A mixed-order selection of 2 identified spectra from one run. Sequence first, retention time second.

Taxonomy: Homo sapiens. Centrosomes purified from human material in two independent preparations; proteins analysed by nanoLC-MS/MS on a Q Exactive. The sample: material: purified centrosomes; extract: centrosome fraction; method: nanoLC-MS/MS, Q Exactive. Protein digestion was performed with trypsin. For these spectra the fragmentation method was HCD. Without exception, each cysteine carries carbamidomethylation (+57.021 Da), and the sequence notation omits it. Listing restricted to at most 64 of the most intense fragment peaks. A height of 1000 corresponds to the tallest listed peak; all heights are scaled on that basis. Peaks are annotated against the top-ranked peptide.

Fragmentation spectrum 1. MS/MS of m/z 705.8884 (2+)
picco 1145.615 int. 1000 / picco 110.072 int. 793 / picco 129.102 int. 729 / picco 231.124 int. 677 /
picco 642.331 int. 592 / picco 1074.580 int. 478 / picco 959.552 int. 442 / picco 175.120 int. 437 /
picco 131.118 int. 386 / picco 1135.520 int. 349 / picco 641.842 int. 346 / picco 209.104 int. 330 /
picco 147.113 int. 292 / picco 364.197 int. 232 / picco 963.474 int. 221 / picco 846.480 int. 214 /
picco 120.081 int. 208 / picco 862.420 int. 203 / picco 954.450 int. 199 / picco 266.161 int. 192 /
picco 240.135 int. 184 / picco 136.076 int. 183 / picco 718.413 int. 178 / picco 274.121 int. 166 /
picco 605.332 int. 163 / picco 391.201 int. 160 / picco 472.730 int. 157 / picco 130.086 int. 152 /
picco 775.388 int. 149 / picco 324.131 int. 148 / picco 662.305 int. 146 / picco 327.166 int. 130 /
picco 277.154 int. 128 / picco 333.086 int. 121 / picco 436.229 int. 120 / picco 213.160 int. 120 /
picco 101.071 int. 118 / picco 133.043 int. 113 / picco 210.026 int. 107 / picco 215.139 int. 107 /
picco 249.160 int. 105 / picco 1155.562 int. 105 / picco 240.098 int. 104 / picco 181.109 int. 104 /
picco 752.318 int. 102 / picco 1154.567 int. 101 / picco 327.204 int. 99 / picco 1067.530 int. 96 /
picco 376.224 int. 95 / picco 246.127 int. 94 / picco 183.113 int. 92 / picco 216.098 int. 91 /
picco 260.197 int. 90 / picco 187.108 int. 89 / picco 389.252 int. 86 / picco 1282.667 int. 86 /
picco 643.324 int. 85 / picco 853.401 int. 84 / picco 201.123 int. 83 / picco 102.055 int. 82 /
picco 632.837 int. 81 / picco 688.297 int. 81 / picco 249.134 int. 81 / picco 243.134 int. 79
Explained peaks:
101.071 → imm(Q)
102.055 → imm(E)
110.072 → imm(H)
175.120 → y1
249.134 → b2-NH3
266.161 → b2
324.131 → int. HAD
389.252 → y3
605.332 → y5
632.837 → y11-H2O++
641.842 → y11++
718.413 → y6
846.480 → y7
959.552 → y8
1074.580 → y9
1145.615 → y10
1282.667 → y11
Sequences that fit:
* KHADLQISELTR [99%]
Retention time: 21.6 min

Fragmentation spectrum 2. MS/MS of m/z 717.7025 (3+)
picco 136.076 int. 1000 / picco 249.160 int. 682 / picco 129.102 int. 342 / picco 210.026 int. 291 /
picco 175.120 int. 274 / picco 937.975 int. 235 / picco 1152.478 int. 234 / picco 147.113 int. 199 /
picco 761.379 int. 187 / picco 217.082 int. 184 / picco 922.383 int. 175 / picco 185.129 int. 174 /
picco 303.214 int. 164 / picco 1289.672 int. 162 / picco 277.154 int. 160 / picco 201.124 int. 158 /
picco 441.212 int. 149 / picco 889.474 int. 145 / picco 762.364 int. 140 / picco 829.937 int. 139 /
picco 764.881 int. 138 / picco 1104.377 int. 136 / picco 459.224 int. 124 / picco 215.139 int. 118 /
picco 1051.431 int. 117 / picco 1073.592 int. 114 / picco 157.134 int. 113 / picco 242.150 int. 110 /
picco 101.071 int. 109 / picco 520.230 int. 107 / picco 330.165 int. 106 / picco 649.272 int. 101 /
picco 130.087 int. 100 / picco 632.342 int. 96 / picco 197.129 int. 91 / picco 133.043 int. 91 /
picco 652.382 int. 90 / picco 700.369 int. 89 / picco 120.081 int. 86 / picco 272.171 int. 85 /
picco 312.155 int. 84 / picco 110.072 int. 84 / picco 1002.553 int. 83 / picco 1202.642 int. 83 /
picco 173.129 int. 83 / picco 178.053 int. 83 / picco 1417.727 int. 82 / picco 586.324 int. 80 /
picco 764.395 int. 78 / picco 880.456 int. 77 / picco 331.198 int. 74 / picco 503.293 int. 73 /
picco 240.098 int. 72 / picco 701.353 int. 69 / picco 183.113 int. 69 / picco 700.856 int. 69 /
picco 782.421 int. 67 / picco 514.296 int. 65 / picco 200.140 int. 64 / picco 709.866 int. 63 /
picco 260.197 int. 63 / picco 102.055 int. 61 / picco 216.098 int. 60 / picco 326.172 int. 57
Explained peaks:
101.071 → imm(Q)
102.055 → imm(E)
136.076 → imm(Y)
157.134 → int. AL-CO
173.129 → int. LS-CO
175.120 → y1
183.113 → int. LS-H2O
185.129 → int. AL
201.124 → int. LS
216.098 → int. QS
217.082 → int. SE
242.150 → int. LQ
249.160 → a2
277.154 → b2
303.214 → y2
312.155 → int. LSE-H2O
330.165 → int. LSE
503.293 → y4
632.342 → y5
700.369 → y12-H2O++
700.856 → y12-NH3++
701.353 → y12-NH3++ M+1
761.379 → y6
764.395 → y13-H2O++
764.881 → y13-NH3++
829.937 → y14++
889.474 → y7
937.975 → y16++
1002.553 → y8
1073.592 → y9
1202.642 → y10
1289.672 → y11
1417.727 → y12
Sequences that fit:
* YLSELQQSEALKEEAEKR [99%]
Retention time: 31.8 min